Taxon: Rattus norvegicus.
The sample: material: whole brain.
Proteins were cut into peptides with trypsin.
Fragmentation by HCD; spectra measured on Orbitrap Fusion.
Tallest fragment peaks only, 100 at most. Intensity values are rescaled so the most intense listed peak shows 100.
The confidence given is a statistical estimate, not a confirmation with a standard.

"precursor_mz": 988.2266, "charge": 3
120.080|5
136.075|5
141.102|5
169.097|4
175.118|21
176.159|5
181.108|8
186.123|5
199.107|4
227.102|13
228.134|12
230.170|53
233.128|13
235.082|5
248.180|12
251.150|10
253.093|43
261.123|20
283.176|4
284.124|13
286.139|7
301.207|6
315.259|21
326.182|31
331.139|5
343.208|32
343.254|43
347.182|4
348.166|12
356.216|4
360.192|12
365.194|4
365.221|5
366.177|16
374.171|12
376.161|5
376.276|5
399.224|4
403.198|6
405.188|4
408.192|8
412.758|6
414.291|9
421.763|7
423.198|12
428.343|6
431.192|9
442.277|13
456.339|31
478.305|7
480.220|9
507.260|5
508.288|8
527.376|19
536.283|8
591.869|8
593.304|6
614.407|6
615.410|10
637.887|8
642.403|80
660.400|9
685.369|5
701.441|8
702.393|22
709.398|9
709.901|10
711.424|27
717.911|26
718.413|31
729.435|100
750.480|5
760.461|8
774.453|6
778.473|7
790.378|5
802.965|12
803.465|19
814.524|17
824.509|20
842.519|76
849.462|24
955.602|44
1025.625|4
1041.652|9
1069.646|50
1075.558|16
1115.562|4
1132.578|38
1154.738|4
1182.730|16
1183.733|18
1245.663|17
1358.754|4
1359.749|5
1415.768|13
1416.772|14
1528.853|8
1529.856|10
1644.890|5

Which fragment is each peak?
m/z 175.118: y1
m/z 343.208: y3
m/z 442.277: y4
m/z 702.393: y6
m/z 849.462: y7
m/z 1075.558: y9
m/z 1132.578: y10
m/z 1245.663: y11
m/z 1358.754: y12
m/z 1415.768: y13
m/z 1528.853: y14
m/z 343.254: b1
m/z 456.339: b2
m/z 527.376: b3
m/z 642.403: b4
m/z 729.435: b5
m/z 842.519: b6
m/z 955.602: b7
m/z 1069.646: b8
m/z 1182.730: b9
m/z 660.400: b10(2+)
m/z 717.911: b11(2+)
m/z 774.453: b12(2+)
m/z 802.965: b13(2+)
m/z 326.182: y3-NH3
m/z 685.369: y6-NH3
m/z 1115.562: y10-NH3
m/z 711.424: b5-H2O
m/z 824.509: b6-H2O
m/z 709.398: b11-NH3(2+)
m/z 315.259: a1
m/z 428.343: a2
m/z 614.407: a4
m/z 701.441: a5
m/z 814.524: a6
m/z 1041.652: a8
m/z 1154.738: a9
m/z 141.102: int(PA-CO)
m/z 169.097: int(PA)
m/z 199.107: int(PE-CO)
m/z 227.102: int(PE)
m/z 228.134: int(LN)
m/z 233.128: int(PY-CO)
m/z 251.150: int(LH)
m/z 253.093: int(HD)
m/z 261.123: int(PY)
m/z 284.124: int(GPE)
m/z 286.139: int(DLG)
m/z 360.192: int(PYV)
m/z 365.194: int(NLH)
m/z 366.177: int(LHD)
m/z 374.171: int(PEF)
m/z 399.224: int(DLGL)
m/z 408.192: int(FPY)
m/z 423.198: int(HDLG)
m/z 431.192: int(GPEF)
m/z 480.220: int(NLHD)
m/z 507.260: int(FPYV)
m/z 120.080: Imm-F
m/z 136.075: Imm-Y
m/z 230.170: intact tag
m/z 709.901: b11-NH3(2+)+i
m/z 718.413: b11(2+)+i
m/z 803.465: b13(2+)+i
m/z 1183.733: b9+i
m/z 1359.749: y12+i
m/z 1416.772: y13+i
m/z 1529.856: y14+i

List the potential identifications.
[TMT6plex]-IIADSILNLHDLGLIGPEFPYVPAR
Estimated probability: 99%
Not ruled out: none found